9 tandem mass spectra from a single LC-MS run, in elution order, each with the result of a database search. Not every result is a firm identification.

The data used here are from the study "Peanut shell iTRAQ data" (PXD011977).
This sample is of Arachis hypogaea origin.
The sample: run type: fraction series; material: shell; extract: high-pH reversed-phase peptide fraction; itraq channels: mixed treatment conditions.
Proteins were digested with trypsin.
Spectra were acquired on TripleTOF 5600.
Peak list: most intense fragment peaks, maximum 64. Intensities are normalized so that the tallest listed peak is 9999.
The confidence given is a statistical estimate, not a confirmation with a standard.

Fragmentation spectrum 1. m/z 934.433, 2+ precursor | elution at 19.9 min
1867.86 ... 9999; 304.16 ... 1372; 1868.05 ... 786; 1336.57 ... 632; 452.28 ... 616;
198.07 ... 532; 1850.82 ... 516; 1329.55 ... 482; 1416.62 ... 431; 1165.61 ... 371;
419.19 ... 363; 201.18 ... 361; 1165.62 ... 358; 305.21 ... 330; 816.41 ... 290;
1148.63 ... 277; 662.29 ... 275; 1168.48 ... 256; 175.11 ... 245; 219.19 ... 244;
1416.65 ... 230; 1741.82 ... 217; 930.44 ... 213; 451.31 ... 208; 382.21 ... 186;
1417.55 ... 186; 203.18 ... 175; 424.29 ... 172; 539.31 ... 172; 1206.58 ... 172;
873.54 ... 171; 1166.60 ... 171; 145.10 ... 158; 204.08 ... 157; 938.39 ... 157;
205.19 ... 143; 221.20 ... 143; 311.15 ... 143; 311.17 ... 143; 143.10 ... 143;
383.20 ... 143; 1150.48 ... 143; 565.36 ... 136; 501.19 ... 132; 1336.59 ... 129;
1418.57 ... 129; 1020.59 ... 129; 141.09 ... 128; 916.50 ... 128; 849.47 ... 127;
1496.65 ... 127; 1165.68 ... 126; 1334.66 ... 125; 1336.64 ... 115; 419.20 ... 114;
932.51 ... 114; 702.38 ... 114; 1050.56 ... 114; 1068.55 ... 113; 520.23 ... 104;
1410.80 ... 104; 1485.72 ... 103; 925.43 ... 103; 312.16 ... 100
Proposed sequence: [+304.2054]-FSYNNFEQDDER (high)
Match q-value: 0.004 | Residues whose order the peaks leave open: F6-E7, Q8-D9, E11-R12
Matched peaks: y2 (304.16) | y3 (419.19) | y7 (938.39) | y10 (1329.55) | b1 (452.28) | b2 (539.31) | b3 (702.38) | b4 (816.41) | b7 (1206.58) | a1 (424.29) | parent-H2O^2 (925.43)

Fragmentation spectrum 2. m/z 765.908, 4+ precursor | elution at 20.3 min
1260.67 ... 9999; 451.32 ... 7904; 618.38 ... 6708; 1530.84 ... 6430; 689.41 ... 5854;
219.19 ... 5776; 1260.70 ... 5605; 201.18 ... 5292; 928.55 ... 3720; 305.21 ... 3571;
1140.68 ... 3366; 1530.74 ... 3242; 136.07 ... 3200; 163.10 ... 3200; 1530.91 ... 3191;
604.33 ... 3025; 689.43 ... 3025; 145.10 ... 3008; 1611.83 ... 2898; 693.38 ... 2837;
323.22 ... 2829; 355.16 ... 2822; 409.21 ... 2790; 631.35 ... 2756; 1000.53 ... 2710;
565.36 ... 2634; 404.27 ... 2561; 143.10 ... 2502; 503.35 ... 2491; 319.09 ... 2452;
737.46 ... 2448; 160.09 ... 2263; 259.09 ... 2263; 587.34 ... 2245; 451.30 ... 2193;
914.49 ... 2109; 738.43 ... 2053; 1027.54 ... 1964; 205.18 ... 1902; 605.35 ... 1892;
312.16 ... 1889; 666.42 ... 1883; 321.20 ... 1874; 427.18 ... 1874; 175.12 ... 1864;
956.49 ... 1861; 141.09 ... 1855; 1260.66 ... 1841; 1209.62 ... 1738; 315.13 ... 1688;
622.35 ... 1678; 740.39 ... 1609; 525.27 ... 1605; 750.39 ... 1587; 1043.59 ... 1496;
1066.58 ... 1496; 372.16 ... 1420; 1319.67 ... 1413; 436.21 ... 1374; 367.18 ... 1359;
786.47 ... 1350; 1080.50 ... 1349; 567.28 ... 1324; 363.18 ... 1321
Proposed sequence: [+304.2054]-VVDAPAADTTADQQLPPVDDATNK[+304.2054] (fairly high)
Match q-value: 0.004 | Residues whose order the peaks leave open: V1-V2, D8-L15, V18-A21
Matched peaks: y1 (451.32) | y2 (565.36) | y3 (666.42) | y7 (1066.58) | y9 (1260.67) | b2 (503.35) | b3 (618.38) | b4 (689.41) | b5 (786.47) | b7 (928.55) | y7-NH3^2 (525.27) | y16-H2O^2 (1000.53) | int. ADQ (315.13) | int. DAPA (355.16) | int. PPVD (409.21) | int. PVDD (427.18) | tag ion (305.21)

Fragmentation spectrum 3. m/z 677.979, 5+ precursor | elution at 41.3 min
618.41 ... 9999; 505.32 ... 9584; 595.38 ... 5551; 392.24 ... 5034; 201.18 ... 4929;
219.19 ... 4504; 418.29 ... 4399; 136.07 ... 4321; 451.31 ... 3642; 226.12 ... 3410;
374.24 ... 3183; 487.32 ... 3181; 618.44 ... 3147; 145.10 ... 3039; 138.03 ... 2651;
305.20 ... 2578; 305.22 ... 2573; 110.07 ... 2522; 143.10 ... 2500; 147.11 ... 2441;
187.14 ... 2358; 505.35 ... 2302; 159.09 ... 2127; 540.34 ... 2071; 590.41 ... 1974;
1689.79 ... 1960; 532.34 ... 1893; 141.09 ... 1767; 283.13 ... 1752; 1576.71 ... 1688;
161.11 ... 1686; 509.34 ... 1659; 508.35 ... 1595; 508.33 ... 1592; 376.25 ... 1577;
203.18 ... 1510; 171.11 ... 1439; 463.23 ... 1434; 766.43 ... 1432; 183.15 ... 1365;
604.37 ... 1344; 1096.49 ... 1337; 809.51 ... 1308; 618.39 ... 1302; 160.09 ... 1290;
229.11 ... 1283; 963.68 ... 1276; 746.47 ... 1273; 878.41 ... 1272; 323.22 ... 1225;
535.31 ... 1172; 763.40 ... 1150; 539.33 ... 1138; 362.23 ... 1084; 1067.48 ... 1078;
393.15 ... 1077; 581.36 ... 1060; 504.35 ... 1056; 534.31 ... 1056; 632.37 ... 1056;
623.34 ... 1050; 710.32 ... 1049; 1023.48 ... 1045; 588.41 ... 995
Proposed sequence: [+304.2054]-SLIPQGPTIGDVDGDGHTELVVATLSGK[+304.2054] with an M+1 precursor (medium); else [+304.2054]-SLIPQ[+0.9840]GPTIGDVDGDGHTELVVATLSGK[+304.2054] (very low)
Matched peaks (first sequence): y1 (451.31) | y2 (508.33) | y3 (595.38) | y5 (809.51) | b1 (392.24) | b2 (505.32) | b3 (618.41) | b2-H2O (487.32) | a3 (590.41)

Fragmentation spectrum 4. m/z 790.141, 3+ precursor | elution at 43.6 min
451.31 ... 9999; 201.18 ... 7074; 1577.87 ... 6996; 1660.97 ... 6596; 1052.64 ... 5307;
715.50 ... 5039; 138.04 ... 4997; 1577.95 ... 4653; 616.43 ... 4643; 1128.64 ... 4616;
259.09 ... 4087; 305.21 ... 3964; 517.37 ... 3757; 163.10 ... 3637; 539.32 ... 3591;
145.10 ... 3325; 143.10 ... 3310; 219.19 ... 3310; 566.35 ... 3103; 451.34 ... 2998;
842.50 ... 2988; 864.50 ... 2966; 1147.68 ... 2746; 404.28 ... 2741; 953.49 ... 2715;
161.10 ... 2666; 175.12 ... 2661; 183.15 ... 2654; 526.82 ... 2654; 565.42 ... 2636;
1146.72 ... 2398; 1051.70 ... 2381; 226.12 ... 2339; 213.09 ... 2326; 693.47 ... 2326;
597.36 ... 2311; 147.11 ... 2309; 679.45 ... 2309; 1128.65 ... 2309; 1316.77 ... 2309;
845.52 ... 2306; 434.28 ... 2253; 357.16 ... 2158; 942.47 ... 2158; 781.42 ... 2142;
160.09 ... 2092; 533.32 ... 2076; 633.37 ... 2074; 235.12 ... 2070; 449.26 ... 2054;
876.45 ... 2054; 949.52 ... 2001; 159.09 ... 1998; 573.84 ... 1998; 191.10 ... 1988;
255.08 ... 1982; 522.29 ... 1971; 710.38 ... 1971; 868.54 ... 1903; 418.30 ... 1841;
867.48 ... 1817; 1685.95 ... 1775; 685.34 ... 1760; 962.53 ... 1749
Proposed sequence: [+304.2054]-VLVVTNN[+0.9840]TVAPLYLDK[+304.2054] (low); else [+304.2054]-VLVVTN[+0.9840]NTVAPLYLDK[+304.2054] (low)
Organism: Arachis hypogaea
Matched peaks (first sequence): y1 (451.31) | y2 (566.35) | y4 (842.50) | y6 (1052.64) | y6^2 (526.82) | b1 (404.28) | b2 (517.37) | b3 (616.43) | b4 (715.50) | b10 (1316.77) | y1-NH3 (434.28) | b8-H2O (1128.65)

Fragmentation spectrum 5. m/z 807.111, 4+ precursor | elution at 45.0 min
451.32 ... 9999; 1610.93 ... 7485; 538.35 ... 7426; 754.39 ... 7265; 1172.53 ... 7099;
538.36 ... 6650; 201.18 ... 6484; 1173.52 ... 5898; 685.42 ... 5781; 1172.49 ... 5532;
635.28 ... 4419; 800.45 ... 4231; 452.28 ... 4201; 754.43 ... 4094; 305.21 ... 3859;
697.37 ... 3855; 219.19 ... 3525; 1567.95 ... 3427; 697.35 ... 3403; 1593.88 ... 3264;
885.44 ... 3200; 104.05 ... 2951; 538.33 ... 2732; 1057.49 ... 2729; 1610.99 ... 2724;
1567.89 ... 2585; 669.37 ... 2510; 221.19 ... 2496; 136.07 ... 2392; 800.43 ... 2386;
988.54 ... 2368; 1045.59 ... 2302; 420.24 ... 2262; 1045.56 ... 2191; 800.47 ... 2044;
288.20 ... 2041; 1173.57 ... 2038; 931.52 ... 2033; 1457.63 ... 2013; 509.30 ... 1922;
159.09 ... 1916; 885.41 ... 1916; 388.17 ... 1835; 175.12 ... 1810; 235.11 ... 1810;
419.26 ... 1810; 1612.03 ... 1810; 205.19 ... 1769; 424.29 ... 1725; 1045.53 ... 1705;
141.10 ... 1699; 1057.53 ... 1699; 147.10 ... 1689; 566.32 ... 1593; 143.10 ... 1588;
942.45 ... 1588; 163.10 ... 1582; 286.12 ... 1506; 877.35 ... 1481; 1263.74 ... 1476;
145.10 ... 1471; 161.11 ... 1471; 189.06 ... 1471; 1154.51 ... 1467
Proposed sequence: [+304.2054]-FGGMGMGDDPMGAMGAMGGM[+15.9949]GGMDFSK[+304.2054] with an M+1 precursor (very low); else [+304.2054]-FGGMGMGDDPMGAMGAM[+15.9949]GGMGGMDFSK[+304.2054] with an M+1 precursor (very low); else [+304.2054]-FGGMGMGDDPMGAM[+15.9949]GAMGGMGGMDFSK[+304.2054] with an M+1 precursor (very low); else [+304.2054]-FGGMGMGDDPM[+15.9949]GAMGAMGGMGGMDFSK[+304.2054] with an M+1 precursor (very low)
Matched peaks (first sequence): y1 (451.32) | y2 (538.35) | y3 (685.42) | y4 (800.45) | y7 (1045.53) | b1 (452.28) | b2 (509.30) | b3 (566.32) | b4 (697.37) | b5 (754.39) | b6 (885.41) | b7 (942.45) | b8 (1057.49) | b9 (1172.49) | b12 (1457.63) | b9-H2O (1154.51) | a1 (424.29) | a3 (538.33) | a4 (669.37) | immonium M (104.05) | tag ion (305.21)

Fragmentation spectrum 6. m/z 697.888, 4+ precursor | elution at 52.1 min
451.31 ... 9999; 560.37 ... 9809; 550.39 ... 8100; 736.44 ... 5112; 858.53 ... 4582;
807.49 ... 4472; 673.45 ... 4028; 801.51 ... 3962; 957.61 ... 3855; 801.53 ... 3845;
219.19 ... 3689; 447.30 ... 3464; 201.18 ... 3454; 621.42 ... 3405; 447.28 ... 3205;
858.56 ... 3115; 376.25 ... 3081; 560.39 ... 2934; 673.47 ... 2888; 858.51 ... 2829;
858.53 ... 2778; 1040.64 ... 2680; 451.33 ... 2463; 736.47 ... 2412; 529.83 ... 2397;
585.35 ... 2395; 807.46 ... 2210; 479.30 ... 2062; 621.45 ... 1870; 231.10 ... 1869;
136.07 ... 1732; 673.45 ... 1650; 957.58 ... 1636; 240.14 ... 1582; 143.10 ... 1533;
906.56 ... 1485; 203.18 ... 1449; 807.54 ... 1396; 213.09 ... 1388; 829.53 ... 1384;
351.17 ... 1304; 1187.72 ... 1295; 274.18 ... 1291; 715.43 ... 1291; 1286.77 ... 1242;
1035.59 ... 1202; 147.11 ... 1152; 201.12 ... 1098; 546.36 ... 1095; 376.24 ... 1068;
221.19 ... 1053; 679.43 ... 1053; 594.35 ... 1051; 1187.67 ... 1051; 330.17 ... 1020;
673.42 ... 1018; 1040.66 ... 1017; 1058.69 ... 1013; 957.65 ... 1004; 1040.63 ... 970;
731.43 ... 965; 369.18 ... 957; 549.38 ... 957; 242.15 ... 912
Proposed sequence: [+304.2054]-VVVAQDGSGDYTTITAAVN[+0.9840]AVK[+304.2054] (fairly high)
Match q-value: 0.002 | Residues whose order the peaks leave open: V1-A4, D6-A16, A17-V18
Matched peaks: y1 (451.31) | y2 (550.39) | y3 (621.42) | y4 (736.44) | y6 (906.56) | b4 (673.45) | b5 (801.51)

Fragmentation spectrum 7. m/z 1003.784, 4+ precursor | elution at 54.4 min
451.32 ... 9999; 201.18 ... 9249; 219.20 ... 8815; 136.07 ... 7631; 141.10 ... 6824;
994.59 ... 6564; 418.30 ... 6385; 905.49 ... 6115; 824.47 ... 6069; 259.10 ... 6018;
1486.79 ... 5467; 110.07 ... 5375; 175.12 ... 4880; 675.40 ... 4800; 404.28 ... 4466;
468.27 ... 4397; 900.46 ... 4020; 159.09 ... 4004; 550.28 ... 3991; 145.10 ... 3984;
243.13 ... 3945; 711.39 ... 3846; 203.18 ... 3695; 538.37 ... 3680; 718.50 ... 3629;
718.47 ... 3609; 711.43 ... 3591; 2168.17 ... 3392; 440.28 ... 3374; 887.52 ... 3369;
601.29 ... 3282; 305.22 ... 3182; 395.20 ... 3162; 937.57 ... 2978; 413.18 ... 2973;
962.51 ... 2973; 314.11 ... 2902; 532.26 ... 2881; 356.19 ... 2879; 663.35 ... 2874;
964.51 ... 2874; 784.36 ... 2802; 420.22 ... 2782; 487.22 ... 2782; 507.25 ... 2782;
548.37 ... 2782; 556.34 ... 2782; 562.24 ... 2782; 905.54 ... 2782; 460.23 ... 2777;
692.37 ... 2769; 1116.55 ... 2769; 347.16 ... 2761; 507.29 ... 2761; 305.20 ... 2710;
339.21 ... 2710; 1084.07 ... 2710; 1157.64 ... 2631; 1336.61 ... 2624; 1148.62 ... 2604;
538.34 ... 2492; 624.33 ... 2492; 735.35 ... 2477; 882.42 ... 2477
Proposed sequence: [+304.2054]-YTAALLGYAEEHETTVLELTYNYGVTEHSK[+304.2054] with an M+1 precursor (fairly high); else [+304.2054]-YTAALLGYAEEHETTVLELTYN[+0.9840]YGVTEHSK[+304.2054] (very low)
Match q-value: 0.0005 | Organism: Arachis hypogaea | Residues whose order the peaks leave open: T2-A4, A9-E11, H12-L17, E18-V25, T26-E27
Matched peaks (first sequence): y1 (451.32) | y2 (538.34) | y3 (675.40) | y5 (905.49) | b1 (468.27) | b4 (711.39) | b5 (824.47) | b6 (937.57) | b7 (994.59) | b8 (1157.64) | b11 (1486.79) | b17^2 (1084.07) | a1 (440.28) | immonium H (110.07) | immonium Y (136.07)

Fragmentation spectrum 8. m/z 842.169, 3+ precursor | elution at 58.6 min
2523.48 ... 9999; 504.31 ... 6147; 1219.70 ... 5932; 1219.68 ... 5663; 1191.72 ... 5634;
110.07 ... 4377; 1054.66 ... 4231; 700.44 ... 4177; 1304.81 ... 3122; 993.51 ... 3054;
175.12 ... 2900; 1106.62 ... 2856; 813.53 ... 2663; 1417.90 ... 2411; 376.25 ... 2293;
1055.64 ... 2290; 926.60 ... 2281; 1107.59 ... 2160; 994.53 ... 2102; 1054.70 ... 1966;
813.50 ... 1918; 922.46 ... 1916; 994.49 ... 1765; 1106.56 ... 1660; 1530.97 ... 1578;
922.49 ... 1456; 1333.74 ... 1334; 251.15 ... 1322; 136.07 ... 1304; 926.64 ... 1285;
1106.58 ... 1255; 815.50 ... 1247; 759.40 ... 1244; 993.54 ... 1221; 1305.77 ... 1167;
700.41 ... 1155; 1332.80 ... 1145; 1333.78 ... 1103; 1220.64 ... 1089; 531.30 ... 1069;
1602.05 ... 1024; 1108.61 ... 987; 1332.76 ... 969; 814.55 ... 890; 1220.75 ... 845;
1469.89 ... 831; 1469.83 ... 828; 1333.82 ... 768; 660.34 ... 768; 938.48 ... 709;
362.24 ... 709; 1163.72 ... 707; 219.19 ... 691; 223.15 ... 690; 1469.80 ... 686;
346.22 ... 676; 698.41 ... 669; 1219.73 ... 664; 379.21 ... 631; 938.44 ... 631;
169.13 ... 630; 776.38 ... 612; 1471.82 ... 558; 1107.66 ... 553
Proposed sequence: [+304.2054]-AQPVLLQHLLLAYVEQIDR with an M+1 precursor (high)
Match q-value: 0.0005 | Residues whose order the peaks leave open: P3-V4, E15-D18
Matched peaks: y1 (175.12) | y5 (660.34) | y6 (759.40) | y7 (922.46) | y8 (993.51) | y9 (1106.58) | y10 (1219.68) | y11 (1332.76) | y12 (1469.80) | b1 (376.25) | b2 (504.31) | b4 (700.44) | b5 (813.50) | b6 (926.60) | b7 (1054.66) | b8 (1191.72) | b9 (1304.81) | b10 (1417.90) | b11 (1530.97) | a8 (1163.72) | parent (2523.48) | int. HL-CO (223.15) | int. HL (251.15) | int. LQH (379.21) | immonium H (110.07) | immonium Y (136.07) | y9 isotope (1107.59)

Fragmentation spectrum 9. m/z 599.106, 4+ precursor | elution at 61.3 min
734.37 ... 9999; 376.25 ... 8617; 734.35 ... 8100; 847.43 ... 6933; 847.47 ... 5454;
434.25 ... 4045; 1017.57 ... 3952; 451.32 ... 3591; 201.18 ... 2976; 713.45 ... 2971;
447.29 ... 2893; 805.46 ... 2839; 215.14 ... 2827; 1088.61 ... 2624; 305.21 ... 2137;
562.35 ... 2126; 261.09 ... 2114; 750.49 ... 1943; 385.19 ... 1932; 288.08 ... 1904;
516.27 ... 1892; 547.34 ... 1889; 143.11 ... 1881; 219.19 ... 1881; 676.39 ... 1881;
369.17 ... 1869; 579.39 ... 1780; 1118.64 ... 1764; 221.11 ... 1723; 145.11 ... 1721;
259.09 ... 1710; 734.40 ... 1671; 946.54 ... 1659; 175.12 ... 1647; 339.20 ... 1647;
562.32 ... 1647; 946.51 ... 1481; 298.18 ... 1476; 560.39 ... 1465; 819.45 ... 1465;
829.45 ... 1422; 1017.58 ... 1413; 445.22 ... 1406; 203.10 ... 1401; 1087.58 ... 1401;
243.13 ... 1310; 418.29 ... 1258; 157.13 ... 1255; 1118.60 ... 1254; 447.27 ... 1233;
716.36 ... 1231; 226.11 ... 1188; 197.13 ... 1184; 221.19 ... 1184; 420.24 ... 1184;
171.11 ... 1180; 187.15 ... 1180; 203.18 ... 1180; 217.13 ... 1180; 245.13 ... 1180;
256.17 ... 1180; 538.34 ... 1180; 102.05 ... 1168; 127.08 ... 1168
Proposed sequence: [+304.2054]-ELEELEAVLAELGLQK[+304.2054] with an M+1 precursor (low); else [+304.2054]-ELEELEAVLAELGLQ[+0.9840]K[+304.2054] (very low)
Matched peaks (first sequence): y1 (451.32) | b1 (434.25) | b2 (547.34) | b3 (676.39) | b7 (1118.60) | y2-NH3 (562.35) | tag ion (305.21)